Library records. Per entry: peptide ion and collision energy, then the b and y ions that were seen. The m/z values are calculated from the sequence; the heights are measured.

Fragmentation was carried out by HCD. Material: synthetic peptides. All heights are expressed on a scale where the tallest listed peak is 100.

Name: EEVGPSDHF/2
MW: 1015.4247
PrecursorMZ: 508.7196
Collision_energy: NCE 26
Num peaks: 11
166.086 11 y1
259.092 27 b2
301.632 21 y5^2+
303.145 5 y2
330.143 13 y6^2+
358.161 3 b3
379.677 25 y7^2+
505.204 7 y4
602.257 41 y5
659.278 100 y6
758.347 41 y7

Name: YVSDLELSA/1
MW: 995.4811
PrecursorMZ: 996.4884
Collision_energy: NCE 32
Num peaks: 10
177.087 30 y2
263.139 97 b2
290.171 19 y3
350.171 32 b3
465.198 100 b4
532.298 22 y5
578.282 45 b5
647.325 20 y6
707.325 68 b6
820.409 22 b7

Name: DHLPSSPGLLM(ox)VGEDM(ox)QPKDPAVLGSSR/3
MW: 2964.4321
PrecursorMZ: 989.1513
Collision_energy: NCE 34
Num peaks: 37
175.119 3 y1
253.093 100 b2
262.151 1 y2
349.183 2 y3
366.177 48 b3
406.204 7 y4
509.272 1 b10^2+
519.289 9 y5
550.262 1 b5
563.814 1 y11^2+
582.790 1 b11^2+
618.357 3 y6
627.844 1 y12^2+
637.294 1 b6
689.394 1 y7
701.361 2 y13^2+
758.875 1 y14^2+
786.447 64 y8
791.368 1 b8
851.907 2 y16^2+
901.474 6 y9
904.452 2 b9
974.959 1 y18^2+
1017.536 1 b10
1029.569 1 y10
1031.501 1 y19^2+
1126.621 13 y11
1164.572 1 b11
1165.080 1 y22^2+
1208.596 1 y23^2+
1254.680 1 y12
1263.640 1 b12
1300.638 2 y25^2+
1320.662 1 b13
1401.715 1 y13
1516.742 1 y14
1702.807 1 y16